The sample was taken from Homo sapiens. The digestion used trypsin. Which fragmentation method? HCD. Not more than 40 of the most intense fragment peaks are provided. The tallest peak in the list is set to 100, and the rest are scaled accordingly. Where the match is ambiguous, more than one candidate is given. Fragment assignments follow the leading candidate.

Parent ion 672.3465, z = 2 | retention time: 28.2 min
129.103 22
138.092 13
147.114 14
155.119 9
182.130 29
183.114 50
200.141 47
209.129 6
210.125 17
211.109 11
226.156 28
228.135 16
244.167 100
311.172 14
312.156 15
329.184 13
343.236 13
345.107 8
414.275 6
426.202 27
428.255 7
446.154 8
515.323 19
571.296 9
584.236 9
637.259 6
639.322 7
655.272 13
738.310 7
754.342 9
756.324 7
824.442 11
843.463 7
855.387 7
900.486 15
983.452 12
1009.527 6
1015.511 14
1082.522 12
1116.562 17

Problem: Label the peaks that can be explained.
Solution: 147.114 [y1 +K], 244.167 [y2 +P], 343.236 [y3 +V], 414.275 [y4 +A], 515.323 [y5 +T], 843.463 [y9], 900.486 [y10 +G], 1015.511 [y11 +N(deam)], 1116.562 [y12 +T], 228.135 [b2 +QV], 329.184 [b3 +T], 129.103 [y1-H2O], 226.156 [y2-H2O], 210.125 [b2-H2O], 211.109 [b2-NH3], 311.172 [b3-H2O], 312.156 [b3-NH3], 426.202 [b4-H2O], 655.272 [b7-H2O], 983.452 [b11-H2O], 1082.522 [b12-H2O], 200.141 [a2], 345.107 [internal N(deam)GGD]

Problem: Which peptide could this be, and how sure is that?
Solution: QVTN(deam)GGDGVTAVPK 99%

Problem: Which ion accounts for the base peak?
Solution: m/z 244.167 = y2; the last 2 residues (PK), charge 1+.